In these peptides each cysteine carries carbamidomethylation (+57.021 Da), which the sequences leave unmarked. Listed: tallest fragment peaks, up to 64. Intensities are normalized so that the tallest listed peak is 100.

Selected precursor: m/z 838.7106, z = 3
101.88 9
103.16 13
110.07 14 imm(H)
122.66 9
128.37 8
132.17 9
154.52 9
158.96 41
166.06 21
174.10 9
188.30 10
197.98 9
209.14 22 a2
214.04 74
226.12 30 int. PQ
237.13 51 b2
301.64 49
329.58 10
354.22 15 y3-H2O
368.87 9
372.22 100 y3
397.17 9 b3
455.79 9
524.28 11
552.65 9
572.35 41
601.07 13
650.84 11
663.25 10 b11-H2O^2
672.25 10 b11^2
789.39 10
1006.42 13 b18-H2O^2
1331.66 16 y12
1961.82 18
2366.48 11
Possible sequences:
  VHCNM[Oxidation]ETGHTCVSPTQSSIPQK | 0.90
Modified residues: oxidation on M5
Monoisotopic mass: 2513.1097 Da
Precursor error: +0.1 ppm
Bonds covered: 5 of 21
Neutral mass: 2513.110 Da
Stretches of unproven order: V1-H2, N4-T10, V12-I19, P20-K22

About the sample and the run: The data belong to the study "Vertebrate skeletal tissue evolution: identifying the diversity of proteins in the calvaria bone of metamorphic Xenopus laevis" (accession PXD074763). Sample from Xenopus laevis. The sample: material: calvaria bone (frontoparietal); time: stage NF60 (metamorphic tadpole). The protein sample was treated with trypsin for digestion. The instrument was Q Exactive HF-X. Where isotope peaks gave a fragment's charge, it was converted to its singly charged m/z.